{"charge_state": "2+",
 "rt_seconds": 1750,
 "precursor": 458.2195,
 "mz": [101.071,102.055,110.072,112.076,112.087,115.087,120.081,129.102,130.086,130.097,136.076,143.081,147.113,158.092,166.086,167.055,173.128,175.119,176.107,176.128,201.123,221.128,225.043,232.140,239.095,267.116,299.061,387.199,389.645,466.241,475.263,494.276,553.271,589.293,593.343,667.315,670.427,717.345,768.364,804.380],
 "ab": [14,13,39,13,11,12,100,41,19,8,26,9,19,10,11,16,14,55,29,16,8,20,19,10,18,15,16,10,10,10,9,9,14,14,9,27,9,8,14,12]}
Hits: {"FTNSSFGR": "99%"}
PTMs: none | Calculated mass: 914.4246 Da | Precursor error: -0.2 ppm | Cleavages seen: 6 of 7 | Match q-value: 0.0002 | Protein: Dosage compensation regulator mle (mle, P24785) | Location: 1187-1194 | Taxon: Drosophila melanogaster | Order not shown by the fragments: S5-F6
Fragment matches:
112.087 → R-NH3 immonium
120.081 → F immonium
158.092 → y1-NH3+
175.119 → y1+
221.128 → a2+
232.140 → y2+
466.241 → y4+
553.271 → y5+
667.315 → y6+
768.364 → y7+

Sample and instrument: Species: Drosophila melanogaster. Cleavage enzyme: trypsin. How were the spectra acquired? On Q Exactive, using HCD.